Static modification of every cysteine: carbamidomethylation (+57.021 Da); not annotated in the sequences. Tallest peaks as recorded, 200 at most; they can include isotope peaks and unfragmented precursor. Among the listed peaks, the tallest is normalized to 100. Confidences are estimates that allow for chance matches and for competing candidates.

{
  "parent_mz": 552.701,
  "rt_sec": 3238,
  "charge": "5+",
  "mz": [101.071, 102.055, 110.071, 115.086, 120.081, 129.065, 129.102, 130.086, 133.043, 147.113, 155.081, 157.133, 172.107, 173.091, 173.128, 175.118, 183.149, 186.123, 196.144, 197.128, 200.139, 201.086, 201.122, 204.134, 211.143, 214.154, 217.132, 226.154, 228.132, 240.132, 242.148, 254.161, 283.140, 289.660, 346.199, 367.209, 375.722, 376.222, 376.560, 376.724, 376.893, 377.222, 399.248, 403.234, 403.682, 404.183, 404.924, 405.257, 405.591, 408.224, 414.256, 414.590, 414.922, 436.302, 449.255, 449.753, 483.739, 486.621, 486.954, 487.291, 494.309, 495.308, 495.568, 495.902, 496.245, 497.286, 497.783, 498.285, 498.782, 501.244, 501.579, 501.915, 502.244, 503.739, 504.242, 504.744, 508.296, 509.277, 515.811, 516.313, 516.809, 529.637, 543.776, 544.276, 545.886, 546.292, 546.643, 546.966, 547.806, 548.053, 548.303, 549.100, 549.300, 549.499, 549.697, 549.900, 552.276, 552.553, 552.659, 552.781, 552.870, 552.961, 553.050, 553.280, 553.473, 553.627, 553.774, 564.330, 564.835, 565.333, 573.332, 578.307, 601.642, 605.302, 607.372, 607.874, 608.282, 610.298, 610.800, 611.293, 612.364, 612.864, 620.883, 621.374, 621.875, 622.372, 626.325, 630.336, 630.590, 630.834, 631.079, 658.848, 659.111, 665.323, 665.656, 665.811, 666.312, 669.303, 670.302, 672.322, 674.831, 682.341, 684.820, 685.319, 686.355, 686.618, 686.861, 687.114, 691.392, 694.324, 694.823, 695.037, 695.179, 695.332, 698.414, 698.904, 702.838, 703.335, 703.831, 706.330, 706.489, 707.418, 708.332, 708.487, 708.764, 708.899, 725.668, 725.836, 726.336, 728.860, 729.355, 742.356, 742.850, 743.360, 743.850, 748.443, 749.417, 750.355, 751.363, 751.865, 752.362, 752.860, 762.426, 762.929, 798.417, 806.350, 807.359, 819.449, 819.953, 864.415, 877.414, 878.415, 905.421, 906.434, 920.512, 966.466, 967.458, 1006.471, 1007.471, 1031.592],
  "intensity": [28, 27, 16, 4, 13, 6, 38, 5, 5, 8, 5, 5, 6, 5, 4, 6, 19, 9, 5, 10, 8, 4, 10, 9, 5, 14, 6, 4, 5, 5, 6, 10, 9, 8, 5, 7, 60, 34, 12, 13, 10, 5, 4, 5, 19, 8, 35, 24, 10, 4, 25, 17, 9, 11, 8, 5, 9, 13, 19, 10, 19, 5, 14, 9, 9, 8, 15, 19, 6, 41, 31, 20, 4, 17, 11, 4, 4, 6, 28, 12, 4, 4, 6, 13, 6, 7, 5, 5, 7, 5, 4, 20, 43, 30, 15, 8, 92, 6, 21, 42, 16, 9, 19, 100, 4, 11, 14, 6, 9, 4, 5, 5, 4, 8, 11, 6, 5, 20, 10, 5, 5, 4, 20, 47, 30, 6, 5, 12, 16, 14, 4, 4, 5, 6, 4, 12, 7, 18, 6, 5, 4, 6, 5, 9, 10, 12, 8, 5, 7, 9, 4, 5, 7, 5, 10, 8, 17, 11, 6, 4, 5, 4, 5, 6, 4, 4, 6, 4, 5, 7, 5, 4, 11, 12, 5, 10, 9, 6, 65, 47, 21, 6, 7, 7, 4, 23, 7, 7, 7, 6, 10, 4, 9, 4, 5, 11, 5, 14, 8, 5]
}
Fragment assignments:
147.113,y(1)
204.134,y(2)
408.224,y(4)
509.277,y(5)
669.303,y(6)
806.350,y(7)
403.682,y(7)++
905.421,y(8)
1006.471,y(9)
503.739,y(9)++
610.298,y(11)++
702.838,y(13)++
751.363,y(14)++
501.244,y(14)+++
242.148,b(2)
920.512,b(9)
573.332,b(11)++
129.102,y(1)-H2O
130.086,y(1)-NH3
186.123,y(2)-H2O
544.276,y(10)-H2O++
665.323,y(12)-H2O++
665.811,y(12)-NH3++
694.324,y(13)-NH3++
742.356,y(14)-H2O++
742.850,y(14)-NH3++
494.309,b(4)-NH3
748.443,b(7)-H2O
749.417,b(7)-NH3
403.234,b(8)-H2O++
1031.592,b(10)-NH3
515.811,b(10)-H2O++
564.330,b(11)-H2O++
564.835,b(11)-NH3++
620.883,b(12)-H2O++
621.374,b(12)-NH3++
698.414,b(14)-NH3++
762.426,b(15)-NH3++
819.449,b(16)-NH3++
101.071,a(1)
214.154,a(2)
549.100,precursor-H2O^5
549.300,precursor-NH3^5
155.081,int(PG)
173.128,int(VT-CO)
183.149,int(PI-CO)
201.122,int(VT)
211.143,int(PI)
226.154,int(PK)
254.161,int(RP)
283.140,int(PGQ)
110.071,imm(H)
120.081,imm(F)
133.043,imm(C(cam))
404.183,y(7)++ M+1
495.308,b(4)-NH3 M+1
501.579,y(14)+++ M+1
501.915,y(14)+++ M+2
502.244,y(14)+++ M+3
504.242,y(9)++ M+1
504.744,y(9)++ M+2
516.313,b(10)-H2O++ M+1
549.499,precursor-NH3^5 M+1
549.697,precursor-NH3^5 M+2
549.900,precursor-NH3^5 M+3
565.333,b(11)-NH3++ M+1
610.800,y(11)++ M+1
621.875,b(12)-NH3++ M+1
622.372,b(12)-NH3++ M+2
666.312,y(12)-NH3++ M+1
670.302,y(6) M+1
694.823,y(13)-NH3++ M+1
703.335,y(13)++ M+1
703.831,y(13)++ M+2
751.865,y(14)++ M+1
752.362,y(14)++ M+2
752.860,y(14)++ M+3
762.929,b(15)-NH3++ M+1
807.359,y(7) M+1
819.953,b(16)-NH3++ M+1
1007.471,y(9) M+1
Proposed peptide: QLLRPGTGPKPIPGQNVTVHCTGFGK
Estimated probability: 90%
Mods: only the fixed ones
Elemental formula: C122H199N37O34S
Backbone bonds with an ion: 14 of 25
Precursor neutral mass: 2758.469 Da

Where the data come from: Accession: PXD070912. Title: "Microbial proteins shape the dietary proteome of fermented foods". Recorded for this sample: material: tempeh; extract: SDS lysate, S-Trap tryptic peptides. Enzymatic digestion was performed using trypsin. These are HCD spectra acquired on Orbitrap Exploris 480.